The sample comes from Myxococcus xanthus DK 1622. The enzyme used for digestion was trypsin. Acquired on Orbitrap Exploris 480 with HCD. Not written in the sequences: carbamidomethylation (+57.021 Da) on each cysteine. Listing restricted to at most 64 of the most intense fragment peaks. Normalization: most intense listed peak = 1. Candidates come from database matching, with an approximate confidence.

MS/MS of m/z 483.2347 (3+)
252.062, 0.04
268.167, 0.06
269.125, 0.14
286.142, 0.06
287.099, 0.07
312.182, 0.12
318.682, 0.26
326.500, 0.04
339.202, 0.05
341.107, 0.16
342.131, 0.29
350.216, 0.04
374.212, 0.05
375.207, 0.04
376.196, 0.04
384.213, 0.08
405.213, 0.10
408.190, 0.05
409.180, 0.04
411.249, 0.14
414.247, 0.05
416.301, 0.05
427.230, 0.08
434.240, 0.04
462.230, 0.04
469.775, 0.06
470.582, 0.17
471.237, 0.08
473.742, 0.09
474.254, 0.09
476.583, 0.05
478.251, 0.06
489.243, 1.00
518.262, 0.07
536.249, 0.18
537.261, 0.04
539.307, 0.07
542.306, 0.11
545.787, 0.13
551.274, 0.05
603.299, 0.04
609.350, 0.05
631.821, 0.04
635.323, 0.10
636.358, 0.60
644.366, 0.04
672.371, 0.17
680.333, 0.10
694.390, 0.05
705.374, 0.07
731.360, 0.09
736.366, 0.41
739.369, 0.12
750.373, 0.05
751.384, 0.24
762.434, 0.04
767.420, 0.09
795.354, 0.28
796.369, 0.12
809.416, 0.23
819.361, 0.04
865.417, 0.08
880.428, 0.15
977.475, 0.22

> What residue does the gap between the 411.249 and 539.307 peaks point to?
It works out to 128.058, which fits glutamine (Q) (residue mass 128.059).

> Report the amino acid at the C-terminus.
It is arginine (R).

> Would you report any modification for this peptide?
No modification to report.

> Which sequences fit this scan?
{"ANGDLPEDPQVHR": 0.99}

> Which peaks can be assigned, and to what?
286.142 GDL internal, 287.099 NGD internal, 318.682 y5 2+, 341.107 b4-NH3, 342.131 PED internal, 376.196 y6 2+, 411.249 y3, 489.243 y8 2+, 539.307 y4, 545.787 y9 2+, 603.299 y10 2+, 636.358 y5, 751.384 y6, 880.428 y7, 977.475 y8

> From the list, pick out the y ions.
y3, y4, y5, y6, y7, y8, y9 and y10.

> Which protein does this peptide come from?
Acyl-CoA thioesterase 2 (tesB, Q1D5R3), residues 184 to 196.

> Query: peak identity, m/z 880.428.
The annotation at m/z 880.428 is y7, which stands for the last 7 residues (EDPQVHR), charge 1+.